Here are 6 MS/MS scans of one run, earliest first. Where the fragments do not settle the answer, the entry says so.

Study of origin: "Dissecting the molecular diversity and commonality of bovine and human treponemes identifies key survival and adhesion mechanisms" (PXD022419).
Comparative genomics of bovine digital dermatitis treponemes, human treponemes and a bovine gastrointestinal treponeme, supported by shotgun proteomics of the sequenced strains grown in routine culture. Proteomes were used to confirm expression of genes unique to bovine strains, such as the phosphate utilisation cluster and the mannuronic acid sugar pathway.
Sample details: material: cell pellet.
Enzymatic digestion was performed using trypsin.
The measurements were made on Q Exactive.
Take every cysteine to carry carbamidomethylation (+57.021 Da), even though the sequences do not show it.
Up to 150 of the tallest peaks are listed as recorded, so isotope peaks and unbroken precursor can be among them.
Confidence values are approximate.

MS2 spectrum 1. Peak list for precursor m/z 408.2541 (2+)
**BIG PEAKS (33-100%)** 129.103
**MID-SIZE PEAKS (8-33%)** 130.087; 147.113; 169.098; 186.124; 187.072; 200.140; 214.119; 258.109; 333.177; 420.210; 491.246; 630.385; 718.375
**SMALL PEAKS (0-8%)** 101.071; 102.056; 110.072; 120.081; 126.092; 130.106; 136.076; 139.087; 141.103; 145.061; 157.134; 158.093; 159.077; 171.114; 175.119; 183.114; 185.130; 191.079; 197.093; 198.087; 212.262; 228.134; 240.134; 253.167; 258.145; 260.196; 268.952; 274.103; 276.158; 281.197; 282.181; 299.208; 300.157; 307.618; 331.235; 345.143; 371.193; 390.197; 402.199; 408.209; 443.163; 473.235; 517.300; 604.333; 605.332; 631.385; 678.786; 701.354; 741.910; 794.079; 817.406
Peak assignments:
* 102.056 = Imm-E
* 129.103 = y1-18
* 130.087 = y1-17
* 130.106 = y1-18+i
* 147.113 = y1
* 169.098 = b2-17
* 186.124 = b2
* 258.109 = internal-GEA
* 260.196 = y2
* 281.197 = b3-18
* 282.181 = b3-17
* 299.208 = b3
* 300.157 = internal-IGE
* 331.235 = y3
* 371.193 = internal-IGEA
* 517.300 = y5
* 630.385 = y6
* 631.385 = y6+i
Match: GKIGEALK [0.80]
Another precursor seems to contribute: VNIASGEK, charge 2, m/z 409.23; its peaks: b2 214.119, y2 276.158, y3 333.177, y4 420.210, y5 491.246, y6 604.333, y7 718.375

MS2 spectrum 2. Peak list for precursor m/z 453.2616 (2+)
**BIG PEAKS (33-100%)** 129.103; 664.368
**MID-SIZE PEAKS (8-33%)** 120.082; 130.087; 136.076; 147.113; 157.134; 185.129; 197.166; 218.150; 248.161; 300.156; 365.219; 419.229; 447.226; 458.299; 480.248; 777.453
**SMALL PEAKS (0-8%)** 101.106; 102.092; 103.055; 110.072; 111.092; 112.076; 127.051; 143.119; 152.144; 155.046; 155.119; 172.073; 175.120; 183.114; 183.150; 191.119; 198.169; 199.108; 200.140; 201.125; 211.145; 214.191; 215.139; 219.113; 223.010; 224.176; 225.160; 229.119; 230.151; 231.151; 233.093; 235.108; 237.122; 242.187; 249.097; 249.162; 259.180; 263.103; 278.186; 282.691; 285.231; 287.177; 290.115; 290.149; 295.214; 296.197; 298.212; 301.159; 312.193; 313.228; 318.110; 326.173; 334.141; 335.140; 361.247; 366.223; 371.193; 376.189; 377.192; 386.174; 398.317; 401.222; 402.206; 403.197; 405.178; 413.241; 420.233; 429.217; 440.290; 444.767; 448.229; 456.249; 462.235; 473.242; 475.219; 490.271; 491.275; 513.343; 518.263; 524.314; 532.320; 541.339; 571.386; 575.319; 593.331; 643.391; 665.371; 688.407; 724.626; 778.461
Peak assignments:
* 101.106 = Imm-K
* 129.103 = y1-18
* 130.087 = y1-17
* 136.076 = Imm-Y
* 147.113 = y1
* 155.046 = b2-17
* 172.073 = b2
* 230.151 = y2-18
* 248.161 = y2
* 249.162 = y2+i
* 318.110 = b3-17
* 335.140 = b3
* 361.247 = y3
* 440.290 = y4-18
* 458.299 = y4
* 571.386 = y5
Match: GNYIPLTK [0.90]
Another precursor seems to contribute: KIALDFAK, charge 2, m/z 453.28; its peaks: y2 218.150, b2 242.187, y3 365.219, y4 480.248, b5 541.339, y5 593.331, y6 664.368, b6 688.407, y7 777.453

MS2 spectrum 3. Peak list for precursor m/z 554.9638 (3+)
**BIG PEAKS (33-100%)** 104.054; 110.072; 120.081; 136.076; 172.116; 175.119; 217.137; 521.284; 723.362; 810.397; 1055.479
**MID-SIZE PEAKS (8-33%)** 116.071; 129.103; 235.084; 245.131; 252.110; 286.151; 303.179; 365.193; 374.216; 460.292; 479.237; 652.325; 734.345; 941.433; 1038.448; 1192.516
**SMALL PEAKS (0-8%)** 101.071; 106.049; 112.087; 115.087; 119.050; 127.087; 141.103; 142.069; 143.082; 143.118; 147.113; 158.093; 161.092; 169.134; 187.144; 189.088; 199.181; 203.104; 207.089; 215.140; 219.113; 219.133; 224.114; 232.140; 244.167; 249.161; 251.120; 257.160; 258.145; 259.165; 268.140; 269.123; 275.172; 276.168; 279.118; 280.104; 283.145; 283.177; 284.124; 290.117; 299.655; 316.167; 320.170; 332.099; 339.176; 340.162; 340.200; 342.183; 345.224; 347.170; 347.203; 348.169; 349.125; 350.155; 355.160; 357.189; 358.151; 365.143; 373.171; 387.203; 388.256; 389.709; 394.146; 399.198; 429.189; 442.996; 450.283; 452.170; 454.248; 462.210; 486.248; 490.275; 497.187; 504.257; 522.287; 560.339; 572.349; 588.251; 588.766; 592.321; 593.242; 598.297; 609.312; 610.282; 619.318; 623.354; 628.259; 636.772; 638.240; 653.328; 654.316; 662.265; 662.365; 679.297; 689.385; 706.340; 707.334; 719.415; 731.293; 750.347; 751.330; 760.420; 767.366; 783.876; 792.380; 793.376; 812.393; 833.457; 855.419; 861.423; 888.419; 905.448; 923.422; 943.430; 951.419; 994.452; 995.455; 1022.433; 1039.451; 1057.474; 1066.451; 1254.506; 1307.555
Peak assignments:
* 101.071 = Imm-Q
* 120.081 = Imm-F
* 129.103 = y1-18
* 147.113 = y1
* 161.092 = a2
* 189.088 = b2
* 257.160 = y2-18
* 258.145 = a3
* 275.172 = y2
* 388.256 = y3
* 560.339 = y5
* 689.385 = y6
* 760.420 = y7
Match: STPFAAQTVAETAIQK [0.90]
Another precursor seems to contribute: MIINHNMSAMFAQR, charge 3, m/z 555.27; its peaks: y1 175.119, b2 245.131, y2 303.179, y3 374.216, y4 521.284, y5 652.325, b6 723.362, y7 810.397, b8 941.433, y9 1055.479

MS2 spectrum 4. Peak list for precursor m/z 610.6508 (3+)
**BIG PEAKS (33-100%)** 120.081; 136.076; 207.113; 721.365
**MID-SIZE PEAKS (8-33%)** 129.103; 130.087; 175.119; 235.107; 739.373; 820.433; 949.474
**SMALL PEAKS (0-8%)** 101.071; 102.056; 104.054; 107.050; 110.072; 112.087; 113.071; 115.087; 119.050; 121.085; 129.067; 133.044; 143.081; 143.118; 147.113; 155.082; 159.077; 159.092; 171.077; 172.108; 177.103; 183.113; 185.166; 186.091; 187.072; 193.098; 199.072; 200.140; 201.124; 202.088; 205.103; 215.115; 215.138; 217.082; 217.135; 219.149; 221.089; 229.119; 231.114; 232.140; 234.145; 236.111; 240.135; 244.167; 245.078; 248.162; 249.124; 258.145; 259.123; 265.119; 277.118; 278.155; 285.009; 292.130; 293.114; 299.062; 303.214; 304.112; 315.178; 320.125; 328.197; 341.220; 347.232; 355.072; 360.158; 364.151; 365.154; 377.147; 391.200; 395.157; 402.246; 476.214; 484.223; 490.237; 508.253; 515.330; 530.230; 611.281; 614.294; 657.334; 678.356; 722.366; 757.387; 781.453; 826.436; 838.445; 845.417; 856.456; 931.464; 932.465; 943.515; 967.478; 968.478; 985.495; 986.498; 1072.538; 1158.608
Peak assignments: -
Match: none found

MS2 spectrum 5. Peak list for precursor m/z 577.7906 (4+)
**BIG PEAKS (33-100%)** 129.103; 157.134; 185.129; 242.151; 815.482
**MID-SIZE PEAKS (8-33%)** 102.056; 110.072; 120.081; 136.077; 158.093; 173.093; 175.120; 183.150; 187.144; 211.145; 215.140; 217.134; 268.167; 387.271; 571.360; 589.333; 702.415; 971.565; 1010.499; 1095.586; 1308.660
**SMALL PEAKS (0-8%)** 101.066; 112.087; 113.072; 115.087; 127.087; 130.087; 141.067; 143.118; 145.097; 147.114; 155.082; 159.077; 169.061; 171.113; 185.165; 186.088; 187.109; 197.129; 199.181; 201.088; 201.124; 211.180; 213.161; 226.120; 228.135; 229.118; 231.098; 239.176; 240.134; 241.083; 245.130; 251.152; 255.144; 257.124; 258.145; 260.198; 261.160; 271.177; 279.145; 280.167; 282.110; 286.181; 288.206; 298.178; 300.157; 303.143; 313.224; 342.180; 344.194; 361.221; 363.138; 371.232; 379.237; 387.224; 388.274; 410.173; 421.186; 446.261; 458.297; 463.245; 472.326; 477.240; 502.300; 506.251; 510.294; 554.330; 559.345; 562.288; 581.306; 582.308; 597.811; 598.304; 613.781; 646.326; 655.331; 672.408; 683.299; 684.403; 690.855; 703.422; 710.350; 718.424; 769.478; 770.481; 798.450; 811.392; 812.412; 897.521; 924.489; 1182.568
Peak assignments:
* 102.056 = Imm-E
* 112.087 = Imm-R-17
* 129.103 = y1-18
* 130.087 = y1-17
* 136.077 = Imm-Y
* 147.114 = y1
* 158.093 = a2
* 169.061 = b2-17
* 186.088 = b2
* 581.306 = y4
* 582.308 = y4+i
* 710.350 = y5
* 811.392 = y6
* 924.489 = y7
* 1182.568 = y9
Match: NAEAEIEKIQEEITEYRDK [0.90]
Another precursor seems to contribute: IGAQHHTAHGLANALLISDVIR, charge 4, m/z 577.57; its peaks: b2 171.113, y1 175.120, b3 242.151, y2 288.206, y3 387.271, y4 502.300, y5 589.333, y6 702.415, b10 1010.499, b13 1308.660

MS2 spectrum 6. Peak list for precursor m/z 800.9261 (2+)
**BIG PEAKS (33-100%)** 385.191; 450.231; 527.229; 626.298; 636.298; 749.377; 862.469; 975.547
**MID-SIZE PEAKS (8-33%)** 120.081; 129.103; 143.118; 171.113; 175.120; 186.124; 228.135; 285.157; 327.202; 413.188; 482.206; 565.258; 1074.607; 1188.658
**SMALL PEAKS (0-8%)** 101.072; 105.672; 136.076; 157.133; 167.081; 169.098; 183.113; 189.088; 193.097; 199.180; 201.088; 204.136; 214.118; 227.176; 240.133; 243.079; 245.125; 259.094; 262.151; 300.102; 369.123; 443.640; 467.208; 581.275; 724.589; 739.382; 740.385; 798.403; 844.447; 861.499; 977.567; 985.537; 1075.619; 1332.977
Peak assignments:
* 101.072 = Imm-Q
* 143.118 = internal-GL-28
* 171.113 = internal-GL
* 175.120 = y1
* 186.124 = internal-NV-28
* 189.088 = internal-ST
* 199.180 = internal-LL-28
* 214.118 = internal-NV
* 227.176 = internal-LL
* 228.135 = internal-LN
* 243.079 = b2
* 245.125 = y2-17
* 262.151 = y2
* 285.157 = internal-GLN
* 300.102 = b3
* 327.202 = internal-LNV
* 385.191 = a4
* 413.188 = b4
* 450.231 = y4
* 527.229 = b5
* 565.258 = y5
* 626.298 = b6
* 636.298 = y6
* 739.382 = b7
* 740.385 = b7+i
* 749.377 = y7
* 844.447 = y8-18
* 862.469 = y8
* 975.547 = y9
* 1074.607 = y10
* 1075.619 = y10+i
* 1188.658 = y11
Match: (pyro)-QMGLNVLLLADSTSR [0.99]